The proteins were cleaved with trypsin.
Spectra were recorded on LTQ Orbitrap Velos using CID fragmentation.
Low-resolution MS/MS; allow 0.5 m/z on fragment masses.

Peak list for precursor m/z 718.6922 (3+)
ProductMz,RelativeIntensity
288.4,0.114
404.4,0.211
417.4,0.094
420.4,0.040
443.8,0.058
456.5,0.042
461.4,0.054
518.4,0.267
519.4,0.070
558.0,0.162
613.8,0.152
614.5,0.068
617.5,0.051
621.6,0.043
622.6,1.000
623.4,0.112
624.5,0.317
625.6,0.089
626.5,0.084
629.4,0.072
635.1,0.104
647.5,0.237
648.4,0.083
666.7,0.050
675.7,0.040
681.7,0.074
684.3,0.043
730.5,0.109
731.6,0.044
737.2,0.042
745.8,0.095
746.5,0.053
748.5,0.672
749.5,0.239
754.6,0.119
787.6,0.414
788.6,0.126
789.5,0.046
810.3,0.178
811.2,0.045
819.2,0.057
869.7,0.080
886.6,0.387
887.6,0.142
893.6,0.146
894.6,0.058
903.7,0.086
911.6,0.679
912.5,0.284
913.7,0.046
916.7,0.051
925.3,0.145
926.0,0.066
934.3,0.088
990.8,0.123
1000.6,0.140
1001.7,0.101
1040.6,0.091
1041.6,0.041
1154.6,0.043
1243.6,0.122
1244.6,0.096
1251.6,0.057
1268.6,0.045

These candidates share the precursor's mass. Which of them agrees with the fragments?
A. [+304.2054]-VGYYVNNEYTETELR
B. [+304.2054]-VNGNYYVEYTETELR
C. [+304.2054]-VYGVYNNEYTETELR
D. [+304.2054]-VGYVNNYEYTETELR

Best fit: A
Count of matched b and y ions: 19 for A, 11 for B, 16 for C and 12 for D.

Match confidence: very high
Annotated peaks: 288.4 = y2 +LR, 417.4 = y3 +E, 518.4 = y4 +T, 647.5 = y5 +E, 748.5 = y6 +T, 911.6 = y7 +Y, 456.5 = y7++, 1040.6 = y8 +E, 1154.6 = y9 +N, 1268.6 = y10 +N, 635.1 = y10++, 404.4 = b1 +[+304.2054]-V, 461.4 = b2 +G, 624.5 = b3 +Y, 787.6 = b4 +Y, 886.6 = b5 +V, 1000.6 = b6 +N, 558.0 = b7++ +N, 1243.6 = b8 +E, 622.6 = b8++, 754.6 = b10++ +YT, 819.2 = b11++ +E, 869.7 = b12++ +T, 934.3 = b13++ +E, 990.8 = b14++ +L, 629.4 = y5-H2O, 730.5 = y6-H2O, 893.6 = y7-H2O, 1251.6 = y10-NH3, 745.8 = b10-H2O++, 925.3 = b13-H2O++, 519.4 = y4 iso1, 625.6 = b3 iso1, 648.4 = y5 iso1, 731.6 = y6-H2O iso1, 749.5 = y6 iso1, 788.6 = b4 iso1, 887.6 = b5 iso1, 894.6 = y7-H2O iso1, 912.5 = y7 iso1, 1001.7 = b6 iso1, 1041.6 = y8 iso1, 1244.6 = b8 iso1